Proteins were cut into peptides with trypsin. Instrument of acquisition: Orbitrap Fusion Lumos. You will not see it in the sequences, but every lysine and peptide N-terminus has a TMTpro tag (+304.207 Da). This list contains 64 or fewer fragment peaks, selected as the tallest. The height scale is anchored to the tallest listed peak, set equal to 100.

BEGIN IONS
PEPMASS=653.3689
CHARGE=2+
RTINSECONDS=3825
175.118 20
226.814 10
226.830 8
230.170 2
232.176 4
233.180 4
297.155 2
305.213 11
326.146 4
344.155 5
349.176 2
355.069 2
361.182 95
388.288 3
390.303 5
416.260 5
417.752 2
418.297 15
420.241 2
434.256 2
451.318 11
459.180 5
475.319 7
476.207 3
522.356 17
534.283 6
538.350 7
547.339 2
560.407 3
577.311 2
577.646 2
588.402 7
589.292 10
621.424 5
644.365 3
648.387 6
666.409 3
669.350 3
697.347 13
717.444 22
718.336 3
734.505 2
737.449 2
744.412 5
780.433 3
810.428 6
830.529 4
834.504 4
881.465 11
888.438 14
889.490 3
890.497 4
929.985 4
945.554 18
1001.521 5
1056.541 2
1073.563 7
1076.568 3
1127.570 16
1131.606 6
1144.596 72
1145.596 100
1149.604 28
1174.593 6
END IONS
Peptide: LGLEIDGER
Certainty: high, 99%
Chemical formula: C50[13C]7H97N13[15N]2O19
Monoisotopic mass: 1304.7261 Da
Error: -2.2 ppm
Bonds covered: 7 of 8
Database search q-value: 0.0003
Stretches of unproven order: G7-E8
Ions assigned: y1+ 175.12 | tag ion 305.21 | y3-NH3+ 344.16 | y3+ 361.18 | a1+ 390.30 | b1+ 418.30 | y4-NH3+ 459.18 | b2+ 475.32 | y4+ 476.21 | a3+ 560.41 | b3+ 588.40 | y5+ 589.29 | precursor-H2O++ 644.37 | b4+ 717.44 | y6+ 718.34 | b5+ 830.53 | y8+ 888.44 | b6+ 945.55